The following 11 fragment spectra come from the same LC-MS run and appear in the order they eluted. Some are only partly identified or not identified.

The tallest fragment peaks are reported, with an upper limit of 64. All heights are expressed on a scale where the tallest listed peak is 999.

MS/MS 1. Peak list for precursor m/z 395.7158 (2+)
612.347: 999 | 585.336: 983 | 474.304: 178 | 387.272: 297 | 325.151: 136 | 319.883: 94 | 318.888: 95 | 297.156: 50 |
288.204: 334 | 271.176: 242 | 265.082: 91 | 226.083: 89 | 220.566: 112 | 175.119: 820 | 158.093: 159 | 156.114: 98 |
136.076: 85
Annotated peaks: 585.336 is y(5)-NH3 | 175.119 is y(1) | 288.204 is y(2) | 387.272 is y(3) | 271.176 is y(2)-NH3 | 474.304 is y(4) | 158.093 is y(1)-NH3
Match: MGQSVLR
Match confidence: high

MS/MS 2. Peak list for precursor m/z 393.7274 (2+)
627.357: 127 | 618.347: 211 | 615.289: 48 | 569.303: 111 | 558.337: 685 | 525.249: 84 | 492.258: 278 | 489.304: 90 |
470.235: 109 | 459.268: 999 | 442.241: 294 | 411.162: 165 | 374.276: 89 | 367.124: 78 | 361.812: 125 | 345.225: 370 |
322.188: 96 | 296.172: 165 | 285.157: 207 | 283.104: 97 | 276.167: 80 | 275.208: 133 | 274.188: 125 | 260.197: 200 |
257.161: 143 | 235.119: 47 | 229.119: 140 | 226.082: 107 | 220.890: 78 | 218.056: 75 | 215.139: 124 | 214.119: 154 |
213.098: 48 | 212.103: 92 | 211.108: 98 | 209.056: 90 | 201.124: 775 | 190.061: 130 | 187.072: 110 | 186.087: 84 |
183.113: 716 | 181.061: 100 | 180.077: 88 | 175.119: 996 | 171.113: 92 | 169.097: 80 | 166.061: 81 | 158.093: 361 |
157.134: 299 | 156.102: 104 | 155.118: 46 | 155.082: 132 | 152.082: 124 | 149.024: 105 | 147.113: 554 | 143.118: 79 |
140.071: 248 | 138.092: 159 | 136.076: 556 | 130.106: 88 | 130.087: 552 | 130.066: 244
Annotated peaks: 459.268 is y(4) | 175.119 is y(1) | 201.124 is a(2) | 558.337 is y(5) | 345.225 is y(3) | 158.093 is y(1)-NH3 | 442.241 is y(4)-NH3 | 285.157 is int VNA | 257.161 is y(2)-NH3 | 229.119 is b(2) | 274.188 is y(2) | 211.108 is b(2)-H2O
Match: EVVNAVR
Match confidence: high

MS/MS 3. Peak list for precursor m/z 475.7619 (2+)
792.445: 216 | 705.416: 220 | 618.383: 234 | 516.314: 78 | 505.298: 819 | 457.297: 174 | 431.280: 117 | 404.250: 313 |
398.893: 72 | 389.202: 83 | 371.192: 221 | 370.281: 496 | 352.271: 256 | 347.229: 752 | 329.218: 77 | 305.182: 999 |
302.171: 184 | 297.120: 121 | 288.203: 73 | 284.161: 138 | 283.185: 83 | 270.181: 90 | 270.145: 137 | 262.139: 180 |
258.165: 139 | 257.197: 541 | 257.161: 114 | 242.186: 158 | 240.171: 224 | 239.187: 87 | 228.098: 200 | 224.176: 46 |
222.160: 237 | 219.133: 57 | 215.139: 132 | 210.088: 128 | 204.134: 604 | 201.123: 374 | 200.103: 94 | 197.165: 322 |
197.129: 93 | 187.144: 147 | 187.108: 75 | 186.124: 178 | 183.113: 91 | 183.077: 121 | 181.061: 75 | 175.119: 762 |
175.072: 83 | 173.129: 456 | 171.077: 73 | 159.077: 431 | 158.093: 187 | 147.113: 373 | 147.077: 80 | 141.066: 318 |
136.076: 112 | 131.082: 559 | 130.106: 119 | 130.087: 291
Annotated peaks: 305.182 is y(3) | 505.298 is y(5) | 204.134 is y(2) | 131.082 is a(2) | 159.077 is b(2) | 147.113 is y(1) | 141.066 is b(2)-H2O | 404.250 is y(4) | 130.087 is y(1)-NH3 | 618.383 is y(6) | 705.416 is y(7) | 792.445 is y(8) | 228.098 is b(3)-H2O | 302.171 is int SIT | 186.124 is y(2)-H2O | 284.161 is int SIT-H2O | 389.202 is int TSSI | 187.108 is y(2)-NH3
Match: GTSSITVTGK
Match confidence: very high

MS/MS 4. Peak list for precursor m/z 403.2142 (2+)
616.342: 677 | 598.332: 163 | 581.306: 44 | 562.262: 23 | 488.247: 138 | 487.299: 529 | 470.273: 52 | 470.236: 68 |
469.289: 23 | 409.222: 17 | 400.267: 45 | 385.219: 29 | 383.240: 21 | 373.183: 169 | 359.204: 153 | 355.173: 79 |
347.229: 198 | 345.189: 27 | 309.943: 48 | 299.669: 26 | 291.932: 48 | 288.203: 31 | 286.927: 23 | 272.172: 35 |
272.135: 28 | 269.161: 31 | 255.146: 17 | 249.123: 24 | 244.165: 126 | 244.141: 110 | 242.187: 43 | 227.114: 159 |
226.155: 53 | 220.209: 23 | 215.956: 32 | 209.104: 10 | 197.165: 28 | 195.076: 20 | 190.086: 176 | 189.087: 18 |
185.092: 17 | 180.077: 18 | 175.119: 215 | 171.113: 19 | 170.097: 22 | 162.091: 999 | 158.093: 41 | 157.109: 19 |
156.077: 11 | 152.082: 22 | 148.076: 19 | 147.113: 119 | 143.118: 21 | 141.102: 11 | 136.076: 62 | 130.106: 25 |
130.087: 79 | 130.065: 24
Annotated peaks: no ion series assigned
Match: unknown

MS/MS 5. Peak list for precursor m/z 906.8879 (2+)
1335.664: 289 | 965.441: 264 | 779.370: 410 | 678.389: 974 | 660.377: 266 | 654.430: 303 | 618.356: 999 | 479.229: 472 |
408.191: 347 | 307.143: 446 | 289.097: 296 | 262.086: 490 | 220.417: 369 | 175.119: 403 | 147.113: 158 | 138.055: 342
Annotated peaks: 262.086 is b(2) | 479.229 is y(4) | 307.143 is y(2) | 779.370 is y(8) | 408.191 is y(3) | 147.113 is y(1)
Match: TC(cam)QENSQWSGGVATC(cam)K
Match confidence: high

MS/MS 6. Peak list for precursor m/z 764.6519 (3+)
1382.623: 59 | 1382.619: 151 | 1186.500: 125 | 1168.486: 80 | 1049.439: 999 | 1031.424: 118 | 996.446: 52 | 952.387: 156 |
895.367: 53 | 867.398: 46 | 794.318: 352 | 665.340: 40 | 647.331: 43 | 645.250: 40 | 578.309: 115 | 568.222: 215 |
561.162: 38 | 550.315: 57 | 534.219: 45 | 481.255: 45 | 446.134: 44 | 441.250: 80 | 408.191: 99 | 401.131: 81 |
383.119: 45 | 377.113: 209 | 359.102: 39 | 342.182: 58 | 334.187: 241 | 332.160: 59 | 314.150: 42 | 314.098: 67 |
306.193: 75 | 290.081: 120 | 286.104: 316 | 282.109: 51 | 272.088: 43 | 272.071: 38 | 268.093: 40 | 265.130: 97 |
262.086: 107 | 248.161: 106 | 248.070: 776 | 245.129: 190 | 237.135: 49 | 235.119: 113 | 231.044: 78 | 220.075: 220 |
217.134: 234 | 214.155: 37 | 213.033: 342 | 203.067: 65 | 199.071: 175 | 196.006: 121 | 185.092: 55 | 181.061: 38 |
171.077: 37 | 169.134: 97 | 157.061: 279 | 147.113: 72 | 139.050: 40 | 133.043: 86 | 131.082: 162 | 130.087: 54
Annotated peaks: 1049.439 is y(9) | 248.070 is b(2) | 794.318 is y(6) | 334.187 is int PVH | 217.134 is int PF-CO | 220.075 is a(2) | 568.222 is y(4) | 377.113 is b(3) | 245.129 is int PF | 952.387 is y(8) | 1382.619 is y(12) | 1186.500 is y(10) | 290.081 is int C(cam)E | 1031.424 is y(9)-H2O | 578.309 is int PFPVH | 235.119 is int HP | 262.086 is int C(cam)T | 248.161 is y(2) | 408.191 is y(3) | 133.043 is C(cam) immonium | 1168.486 is y(10)-H2O | 441.250 is int PFPV | 147.113 is y(1) | 203.067 is int SD | 332.160 is int SPF | 342.182 is int PFP | 185.092 is int SP | 130.087 is y(1)-NH3 | 895.367 is y(7) | 237.135 is int VH | 481.255 is int FPVH | 446.134 is b(4)-H2O | 314.150 is int SPF-H2O | 359.102 is b(3)-H2O | 561.162 is b(5)-H2O | 272.071 is int C(cam)E-H2O
Match: SC(cam)ESDSPFPVHPGTPEC(cam)C(cam)TK
Match confidence: very high

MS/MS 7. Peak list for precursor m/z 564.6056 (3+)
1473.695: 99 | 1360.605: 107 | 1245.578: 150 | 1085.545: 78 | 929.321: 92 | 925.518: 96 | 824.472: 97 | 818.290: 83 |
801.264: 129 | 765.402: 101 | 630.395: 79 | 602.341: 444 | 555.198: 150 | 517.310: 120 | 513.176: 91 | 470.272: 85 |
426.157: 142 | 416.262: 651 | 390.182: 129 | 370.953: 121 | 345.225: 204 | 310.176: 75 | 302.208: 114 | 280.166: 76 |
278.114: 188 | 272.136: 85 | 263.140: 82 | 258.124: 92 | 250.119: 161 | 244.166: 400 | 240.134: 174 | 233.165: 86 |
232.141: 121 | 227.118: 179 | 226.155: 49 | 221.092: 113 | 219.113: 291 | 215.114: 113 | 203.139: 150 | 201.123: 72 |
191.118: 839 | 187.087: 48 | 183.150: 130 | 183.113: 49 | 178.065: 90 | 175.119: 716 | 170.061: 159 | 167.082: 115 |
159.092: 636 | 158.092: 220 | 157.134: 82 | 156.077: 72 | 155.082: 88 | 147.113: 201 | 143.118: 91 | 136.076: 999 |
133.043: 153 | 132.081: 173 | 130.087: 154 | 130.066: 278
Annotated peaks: no ion series assigned
Match: no confident match
Some peaks fit a peptide that may have been co-isolated: C(cam)QHEMDQYWAIGR (3+), giving 175.119 is y(1) | 232.141 is y(2) | 345.225 is y(3) | 416.262 is y(4) | 426.157 is b(3) | 555.198 is b(4) | 602.341 is y(5) | 765.402 is y(6) | 801.264 is b(6) | 929.321 is b(7)

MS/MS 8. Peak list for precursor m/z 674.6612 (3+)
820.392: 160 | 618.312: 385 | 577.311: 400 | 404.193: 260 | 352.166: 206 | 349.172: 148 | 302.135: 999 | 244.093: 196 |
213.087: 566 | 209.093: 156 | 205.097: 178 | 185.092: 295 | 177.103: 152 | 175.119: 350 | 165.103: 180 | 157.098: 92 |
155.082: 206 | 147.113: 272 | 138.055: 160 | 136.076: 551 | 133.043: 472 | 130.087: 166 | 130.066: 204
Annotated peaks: no ion series assigned
Match: unassigned

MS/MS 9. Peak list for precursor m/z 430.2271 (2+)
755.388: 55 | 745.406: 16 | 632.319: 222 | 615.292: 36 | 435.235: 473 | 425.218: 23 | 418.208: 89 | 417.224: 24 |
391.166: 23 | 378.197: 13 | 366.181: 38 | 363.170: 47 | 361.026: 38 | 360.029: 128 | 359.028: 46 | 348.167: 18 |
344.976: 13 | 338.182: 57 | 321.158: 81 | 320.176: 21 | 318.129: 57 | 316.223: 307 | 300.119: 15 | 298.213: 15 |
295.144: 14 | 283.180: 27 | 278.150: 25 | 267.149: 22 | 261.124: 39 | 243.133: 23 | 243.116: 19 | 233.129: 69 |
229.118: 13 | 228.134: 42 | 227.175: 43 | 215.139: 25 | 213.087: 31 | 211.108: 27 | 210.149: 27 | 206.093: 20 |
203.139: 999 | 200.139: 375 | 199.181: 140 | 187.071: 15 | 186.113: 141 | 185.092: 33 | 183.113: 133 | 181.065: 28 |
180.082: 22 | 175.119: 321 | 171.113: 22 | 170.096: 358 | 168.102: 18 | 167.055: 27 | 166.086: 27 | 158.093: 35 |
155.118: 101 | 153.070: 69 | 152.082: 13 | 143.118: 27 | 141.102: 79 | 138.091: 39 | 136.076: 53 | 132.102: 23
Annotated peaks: no ion series assigned
Match: unknown

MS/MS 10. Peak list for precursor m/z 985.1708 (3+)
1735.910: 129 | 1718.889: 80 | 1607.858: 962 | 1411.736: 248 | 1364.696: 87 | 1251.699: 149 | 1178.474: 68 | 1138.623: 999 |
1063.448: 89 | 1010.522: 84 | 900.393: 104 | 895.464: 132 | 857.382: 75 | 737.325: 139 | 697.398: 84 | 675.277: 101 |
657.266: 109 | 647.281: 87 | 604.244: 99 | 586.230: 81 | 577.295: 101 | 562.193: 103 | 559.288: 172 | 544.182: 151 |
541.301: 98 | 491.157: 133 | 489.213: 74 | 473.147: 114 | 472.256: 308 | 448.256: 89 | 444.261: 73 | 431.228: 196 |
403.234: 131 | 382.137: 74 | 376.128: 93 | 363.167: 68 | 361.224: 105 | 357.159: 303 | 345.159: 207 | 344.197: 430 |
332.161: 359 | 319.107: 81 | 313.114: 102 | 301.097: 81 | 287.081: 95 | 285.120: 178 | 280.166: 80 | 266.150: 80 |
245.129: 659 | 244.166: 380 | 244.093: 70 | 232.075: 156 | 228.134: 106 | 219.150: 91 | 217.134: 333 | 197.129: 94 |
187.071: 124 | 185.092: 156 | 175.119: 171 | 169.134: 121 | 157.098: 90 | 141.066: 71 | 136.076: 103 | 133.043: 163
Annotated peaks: 1138.623 is y(11) | 1607.858 is y(15) | 344.197 is int PFV | 244.166 is y(2) | 332.161 is int SPF | 472.256 is int PFVQ | 357.159 is int PVC(cam) | 1411.736 is y(13) | 345.159 is int C(cam)AL | 431.228 is int SPFV | 133.043 is C(cam) immonium | 544.182 is b(6)-H2O | 1251.699 is y(12) | 491.157 is b(5) | 1735.910 is y(16) | 187.071 is b(2) | 473.147 is b(5)-H2O | 657.266 is b(7)-H2O | 562.193 is b(6) | 313.114 is b(4)-H2O | 675.277 is b(7) | 541.301 is y(5) | 376.128 is int GSC(cam)A | 647.281 is a(7) | 697.398 is y(6) | 301.097 is int SC(cam)A-H2O | 319.107 is int SC(cam)A | 1718.889 is y(16)-NH3 | 857.382 is b(9)-H2O | 244.093 is b(3)
Match: ADGSC(cam)ALLSPFVQPVC(cam)LPSSAVRPAEPK
Match confidence: high

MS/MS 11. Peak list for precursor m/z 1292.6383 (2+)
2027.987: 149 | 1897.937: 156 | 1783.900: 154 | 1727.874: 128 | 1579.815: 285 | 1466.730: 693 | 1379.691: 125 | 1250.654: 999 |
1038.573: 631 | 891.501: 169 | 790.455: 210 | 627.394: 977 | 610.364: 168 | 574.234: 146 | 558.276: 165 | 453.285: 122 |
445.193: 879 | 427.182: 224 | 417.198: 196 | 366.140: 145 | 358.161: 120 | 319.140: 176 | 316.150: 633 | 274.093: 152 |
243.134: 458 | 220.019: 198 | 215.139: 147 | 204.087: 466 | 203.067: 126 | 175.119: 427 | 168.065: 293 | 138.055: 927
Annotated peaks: 1250.654 is y(10) | 627.394 is y(5) | 445.193 is b(4) | 1466.730 is y(12) | 316.150 is b(3) | 1038.573 is y(8) | 243.134 is int IE | 175.119 is y(1) | 1579.815 is y(13) | 427.182 is b(4)-H2O | 790.455 is y(6) | 417.198 is a(4) | 319.140 is int NGF | 891.501 is y(7) | 610.364 is y(5)-NH3 | 558.276 is b(5) | 1897.937 is y(16) | 1783.900 is y(15) | 215.139 is int IE-CO | 203.067 is b(2) | 1379.691 is y(11) | 453.285 is int PLNK | 358.161 is int DIE
Match: SDIEIENGFISEPDFTYPLNKR
Match confidence: very high

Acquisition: This sample is of Equus caballus origin. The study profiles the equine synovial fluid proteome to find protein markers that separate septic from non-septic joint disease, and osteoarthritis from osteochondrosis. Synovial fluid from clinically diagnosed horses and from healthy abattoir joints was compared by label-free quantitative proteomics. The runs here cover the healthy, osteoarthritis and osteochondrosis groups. Experimental condition: material: synovial fluid; health: osteochondrosis; extract: ProteoMiner low-abundance protein enrichment, on-bead tryptic digest. Digestion of the proteins employed trypsin. Instrument: Q Exactive.